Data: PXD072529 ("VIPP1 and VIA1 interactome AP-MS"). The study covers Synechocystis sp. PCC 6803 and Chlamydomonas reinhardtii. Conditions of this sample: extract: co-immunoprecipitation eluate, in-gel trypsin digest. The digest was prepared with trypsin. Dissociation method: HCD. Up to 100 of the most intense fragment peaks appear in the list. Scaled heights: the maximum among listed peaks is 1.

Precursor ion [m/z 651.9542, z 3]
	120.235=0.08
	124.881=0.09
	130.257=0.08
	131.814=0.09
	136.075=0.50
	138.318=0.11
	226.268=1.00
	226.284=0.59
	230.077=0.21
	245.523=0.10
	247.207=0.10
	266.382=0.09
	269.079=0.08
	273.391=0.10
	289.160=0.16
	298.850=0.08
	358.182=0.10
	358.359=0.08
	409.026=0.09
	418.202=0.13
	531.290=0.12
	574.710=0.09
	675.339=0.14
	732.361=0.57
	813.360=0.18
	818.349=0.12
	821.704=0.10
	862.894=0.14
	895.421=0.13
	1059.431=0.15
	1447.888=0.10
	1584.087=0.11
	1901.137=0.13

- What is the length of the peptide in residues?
  17 amino acid residues.

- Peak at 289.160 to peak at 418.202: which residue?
  A residue mass of 129.043, that of glutamate (E), matches the observed gap of 129.042.

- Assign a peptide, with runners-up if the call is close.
  1. DNVNDRTDEYGGSIENR [confident, 99%]

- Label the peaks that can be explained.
  136.08 = Imm-Y, 230.08 = b2, 289.16 = y2, 418.20 = y3, 531.29 = y4, 675.34 = y6, 732.36 = y7, 813.36 = y14++, 862.89 = y15++, 895.42 = y8, 1059.43 = b9

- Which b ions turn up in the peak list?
  b2 and b9.

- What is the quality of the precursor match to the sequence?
  Calc. m/z 651.9560, error -2.7 ppm.